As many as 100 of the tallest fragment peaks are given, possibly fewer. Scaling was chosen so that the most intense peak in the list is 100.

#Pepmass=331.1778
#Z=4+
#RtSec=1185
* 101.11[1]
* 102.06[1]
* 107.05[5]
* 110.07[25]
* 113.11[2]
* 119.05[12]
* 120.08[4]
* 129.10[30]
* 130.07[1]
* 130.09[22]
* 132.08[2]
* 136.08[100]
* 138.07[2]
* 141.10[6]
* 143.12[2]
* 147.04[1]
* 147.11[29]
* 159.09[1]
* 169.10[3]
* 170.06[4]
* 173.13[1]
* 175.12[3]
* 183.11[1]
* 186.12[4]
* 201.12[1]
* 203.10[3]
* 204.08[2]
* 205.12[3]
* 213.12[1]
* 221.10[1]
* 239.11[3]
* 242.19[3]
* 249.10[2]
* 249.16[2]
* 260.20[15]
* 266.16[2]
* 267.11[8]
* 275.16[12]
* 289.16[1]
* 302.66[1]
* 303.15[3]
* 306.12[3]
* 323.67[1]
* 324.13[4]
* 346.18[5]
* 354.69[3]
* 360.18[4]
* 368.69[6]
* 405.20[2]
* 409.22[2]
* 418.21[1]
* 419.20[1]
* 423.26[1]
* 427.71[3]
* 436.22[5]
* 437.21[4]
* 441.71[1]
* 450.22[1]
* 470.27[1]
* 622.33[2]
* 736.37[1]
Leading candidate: HEGLK[+57.0215]NYYLK, 90%
Elemental formula: C61H92N16O17 | Error: -0.4 ppm | Intensity explained: 73% | Cleavages seen: 8 of 9 | Observed mass: 1320.682 Da | Stretches of unproven order: H1-E2
Peak assignments: immonium K at 101.11, immonium E at 102.06, immonium H at 110.07, y1-H2O at 129.10, y1-NH3 at 130.09, immonium Y at 136.08, y1 at 147.11, a2 at 239.11, y2-H2O at 242.19, b2-H2O at 249.10, y2 at 260.20, b2 at 267.11, b5-H2O²⁺ at 302.66, b5-NH3²⁺ at 303.15, b3-H2O at 306.12, b3 at 324.13, b6-NH3²⁺ at 360.18, b6²⁺ at 368.69, a4 at 409.22, b4-H2O at 419.20, y3 at 423.26, b4 at 437.21, b7-NH3²⁺ at 441.71, b7²⁺ at 450.22, internal GLK[+57.0215]N at 470.27, b5 at 622.33, b6 at 736.37

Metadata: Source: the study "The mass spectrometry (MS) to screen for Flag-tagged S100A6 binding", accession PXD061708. The sample was sourced from Homo sapiens. The study looks for proteins that bind S100A6, to find regulatory factors linked to S100A6 in Hutchinson-Gilford progeria syndrome (HGPS) senescence. Flag-tagged S100A6 was expressed in HEK-293T cells and immunoprecipitated with anti-Flag. The pull-down was compared with a Flag-only control by LC-MS/MS. Peptides were produced with trypsin as the protease. Tandem mass spectra were obtained on Q Exactive by means of HCD fragmentation.